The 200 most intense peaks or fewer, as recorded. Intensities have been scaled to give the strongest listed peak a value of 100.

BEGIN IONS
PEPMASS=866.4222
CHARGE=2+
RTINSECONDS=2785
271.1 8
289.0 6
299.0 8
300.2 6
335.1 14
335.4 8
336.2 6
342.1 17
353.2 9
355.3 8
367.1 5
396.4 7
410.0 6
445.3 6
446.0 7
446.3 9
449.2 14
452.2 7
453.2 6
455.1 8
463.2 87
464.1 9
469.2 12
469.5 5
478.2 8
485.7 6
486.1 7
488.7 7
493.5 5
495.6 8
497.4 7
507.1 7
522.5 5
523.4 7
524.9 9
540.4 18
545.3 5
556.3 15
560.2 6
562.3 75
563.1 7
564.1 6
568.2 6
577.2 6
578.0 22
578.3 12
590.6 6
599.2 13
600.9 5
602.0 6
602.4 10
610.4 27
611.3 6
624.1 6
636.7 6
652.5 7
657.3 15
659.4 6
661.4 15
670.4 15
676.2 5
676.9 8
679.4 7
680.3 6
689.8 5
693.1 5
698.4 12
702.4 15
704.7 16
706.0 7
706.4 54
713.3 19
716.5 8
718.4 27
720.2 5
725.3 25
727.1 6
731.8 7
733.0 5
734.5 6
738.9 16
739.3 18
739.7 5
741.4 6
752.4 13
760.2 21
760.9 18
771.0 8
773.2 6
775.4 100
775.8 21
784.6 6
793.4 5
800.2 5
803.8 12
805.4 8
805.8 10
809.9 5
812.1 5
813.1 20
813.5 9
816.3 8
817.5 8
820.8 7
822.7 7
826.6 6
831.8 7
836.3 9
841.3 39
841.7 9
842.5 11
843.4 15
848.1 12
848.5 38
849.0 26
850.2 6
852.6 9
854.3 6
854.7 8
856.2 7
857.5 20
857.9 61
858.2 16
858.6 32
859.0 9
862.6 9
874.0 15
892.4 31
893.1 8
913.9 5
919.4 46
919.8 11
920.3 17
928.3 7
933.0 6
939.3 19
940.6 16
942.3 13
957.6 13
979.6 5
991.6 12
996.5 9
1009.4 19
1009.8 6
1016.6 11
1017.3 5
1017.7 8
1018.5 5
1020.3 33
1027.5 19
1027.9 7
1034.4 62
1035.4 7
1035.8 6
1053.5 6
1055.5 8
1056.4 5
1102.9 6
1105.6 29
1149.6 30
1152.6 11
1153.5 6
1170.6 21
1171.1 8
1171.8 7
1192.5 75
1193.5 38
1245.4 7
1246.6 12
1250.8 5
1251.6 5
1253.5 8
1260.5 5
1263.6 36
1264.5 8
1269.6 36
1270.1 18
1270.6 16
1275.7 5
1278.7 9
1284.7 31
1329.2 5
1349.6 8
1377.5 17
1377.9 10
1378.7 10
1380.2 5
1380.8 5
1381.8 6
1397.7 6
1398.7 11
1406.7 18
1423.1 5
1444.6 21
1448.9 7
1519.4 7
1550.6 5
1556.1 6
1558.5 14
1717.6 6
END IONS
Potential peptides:
- LVAANASADGSGGVVQC[Carbamidomethyl]R | confident, 99%
Mods: carbamidomethylation on C17; Calculated monoisotopic mass: 1730.8370 Da; Mass error: -4.1 ppm; Share of listed intensity explained: 35%; Protein match: K Homology domain-containing protein (AB1Y20_003563, A0AB34J7B5)
Explained peaks: y2 335.1, b4 355.3, b5-NH3 452.2, y3 463.2, y3+i 464.1, b5 469.2, b6-NH3 523.4, b6 540.4, y4-NH3 545.3, y4 562.3, a7 599.2, b7-NH3 610.4, b7-NH3+i 611.3, y5 661.4, a8 670.4, b8 698.4, y6 718.4, y7 775.4, b9 813.5, precursor-H2O^2 857.5, y8 862.6, y9 919.4, b11 957.6, b12-H2O 996.5, y10 1034.4, y10+i 1035.4, b13-H2O 1053.5, y11 1105.6, b14-H2O 1152.6, b14 1170.6, y12 1192.5, y12+i 1193.5, y13-NH3 1246.6, b15-H2O 1251.6, y13 1263.6, y13+i 1264.5, b15 1269.6, y14 1377.5, b16 1397.7

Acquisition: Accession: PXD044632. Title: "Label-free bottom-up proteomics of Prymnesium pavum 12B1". The sample comes from Prymnesium parvum. The sample: strain: 12B1; material: lyophilized cell pellet; extract: tryptic peptides (urea/SDS lysate). Digestion of the proteins employed trypsin. Setup: Orbitrap Fusion, CID. Fragments were measured at unit resolution, so match them within 0.5 m/z.